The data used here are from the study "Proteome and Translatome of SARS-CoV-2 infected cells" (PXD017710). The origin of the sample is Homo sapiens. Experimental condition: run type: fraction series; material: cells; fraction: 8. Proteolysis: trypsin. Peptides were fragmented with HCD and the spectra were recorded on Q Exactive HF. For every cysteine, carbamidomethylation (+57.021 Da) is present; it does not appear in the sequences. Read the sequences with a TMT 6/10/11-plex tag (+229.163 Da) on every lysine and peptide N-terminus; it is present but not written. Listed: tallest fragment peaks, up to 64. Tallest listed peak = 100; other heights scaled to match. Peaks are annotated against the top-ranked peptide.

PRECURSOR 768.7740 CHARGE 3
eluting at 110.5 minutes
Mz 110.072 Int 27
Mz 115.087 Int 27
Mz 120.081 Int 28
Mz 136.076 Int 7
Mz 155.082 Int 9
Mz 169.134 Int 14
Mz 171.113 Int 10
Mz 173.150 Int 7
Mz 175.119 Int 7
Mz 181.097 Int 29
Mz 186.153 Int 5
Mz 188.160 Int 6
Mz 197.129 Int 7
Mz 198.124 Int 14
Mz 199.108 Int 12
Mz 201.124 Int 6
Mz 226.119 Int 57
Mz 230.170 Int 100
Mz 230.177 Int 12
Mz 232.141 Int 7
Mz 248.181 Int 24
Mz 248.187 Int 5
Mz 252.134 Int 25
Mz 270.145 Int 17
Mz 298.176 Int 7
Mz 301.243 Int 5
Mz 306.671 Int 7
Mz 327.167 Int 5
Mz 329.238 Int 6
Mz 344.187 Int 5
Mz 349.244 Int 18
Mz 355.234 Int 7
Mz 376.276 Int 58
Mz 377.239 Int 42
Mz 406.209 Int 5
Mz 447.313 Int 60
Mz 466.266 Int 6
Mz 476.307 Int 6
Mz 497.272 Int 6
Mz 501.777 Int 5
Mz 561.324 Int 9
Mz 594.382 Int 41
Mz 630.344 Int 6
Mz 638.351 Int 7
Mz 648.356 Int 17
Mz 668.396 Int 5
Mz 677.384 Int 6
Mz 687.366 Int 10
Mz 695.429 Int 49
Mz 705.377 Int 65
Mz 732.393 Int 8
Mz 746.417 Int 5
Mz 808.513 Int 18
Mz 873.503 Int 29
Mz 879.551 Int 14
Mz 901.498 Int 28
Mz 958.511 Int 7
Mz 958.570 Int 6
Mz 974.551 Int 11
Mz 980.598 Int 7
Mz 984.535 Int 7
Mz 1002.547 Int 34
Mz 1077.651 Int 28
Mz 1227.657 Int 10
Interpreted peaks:
376.276	y1 +K
447.313	y2 +A
594.382	y3 +F
695.429	y4 +T
808.513	y5 +L
879.551	y6 +A
980.598	y7 +T
1077.651	y8 +P
377.239	b1 +F
561.324	b3 +PS
648.356	b4 +S
705.377	b5 +G
901.498	b7 +PV
1002.547	b8 +T
1227.657	b10 +PQ
630.344	b4-H2O
687.366	b5-H2O
984.535	b8-H2O
349.244	a1
677.384	a5
873.503	a7
974.551	a8
155.082	GP internal
169.134	PV-CO internal
171.113	TP-CO internal
181.097	TP-H2O internal
197.129	PV internal
198.124	PQ-CO internal
199.108	TP internal
201.124	VT internal
226.119	PQ internal
252.134	PTA-H2O internal
270.145	PTA internal
298.176	PVT internal
327.167	TPQ internal
120.081	imm. F
230.170	whole tag
Best match: FPSSGPVTPQPTALTFAK
Estimated probability: 99%
PTMs: only the fixed ones | Precursor error: +3.1 ppm | Intensity explained: 80% | Bond coverage: 14 of 17 | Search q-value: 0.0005 | Neutral mass: 2303.300 Da | Order not shown by the fragments: P2-S3, P6-V7, P9-Q10